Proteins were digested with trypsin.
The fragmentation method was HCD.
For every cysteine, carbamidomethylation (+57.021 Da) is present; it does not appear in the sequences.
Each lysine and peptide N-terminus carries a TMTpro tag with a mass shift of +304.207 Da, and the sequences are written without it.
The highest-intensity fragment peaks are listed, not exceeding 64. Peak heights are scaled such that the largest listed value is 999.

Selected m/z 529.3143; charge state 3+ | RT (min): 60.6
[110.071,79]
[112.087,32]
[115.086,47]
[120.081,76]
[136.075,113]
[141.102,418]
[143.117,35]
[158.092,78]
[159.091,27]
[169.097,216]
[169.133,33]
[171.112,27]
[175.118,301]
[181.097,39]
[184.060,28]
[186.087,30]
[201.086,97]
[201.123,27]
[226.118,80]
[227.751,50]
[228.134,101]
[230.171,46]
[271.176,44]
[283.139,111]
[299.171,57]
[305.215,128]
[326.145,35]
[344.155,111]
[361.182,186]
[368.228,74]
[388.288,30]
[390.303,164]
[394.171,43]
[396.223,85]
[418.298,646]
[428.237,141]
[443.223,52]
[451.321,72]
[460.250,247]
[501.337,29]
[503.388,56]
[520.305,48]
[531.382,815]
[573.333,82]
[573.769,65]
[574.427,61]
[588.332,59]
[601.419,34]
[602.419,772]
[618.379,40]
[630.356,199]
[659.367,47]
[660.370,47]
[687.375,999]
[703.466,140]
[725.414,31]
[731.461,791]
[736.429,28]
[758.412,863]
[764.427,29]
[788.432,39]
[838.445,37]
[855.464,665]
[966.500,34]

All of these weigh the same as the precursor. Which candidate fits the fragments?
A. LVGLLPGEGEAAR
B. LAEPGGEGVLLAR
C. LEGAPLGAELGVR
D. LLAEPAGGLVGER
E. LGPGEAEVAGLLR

D

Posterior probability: 0.99
Ions assigned: R-NH3 immonium (112.09), int(PA-CO) (141.10), int(GL-CO) (143.12), y1-NH3 (158.09), int(PA) (169.10), int(GL) (171.11), y1 (175.12), y3 2+ (181.10), int(AGG) (186.09), int(AE) (201.09), int(PAG) (226.12), int(GGL) (228.13), int(PAGG) (283.14), int(AGGL) (299.17), tag ion (305.22), y3-NH3 (344.16), y3 (361.18), a1 (390.30), int(PAGGL) (396.22), b1 (418.30), y9 2+ (428.24), y4-NH3 (443.22), y4 (460.25), a2 (503.39), b2 (531.38), y5 (573.33), a3 (574.43), b3 (602.42), y6 (630.36), y7 (687.38), a4 (703.47), b4 (731.46), y8 (758.41), y9-NH3 (838.45), y9 (855.46), y10-H2O (966.50)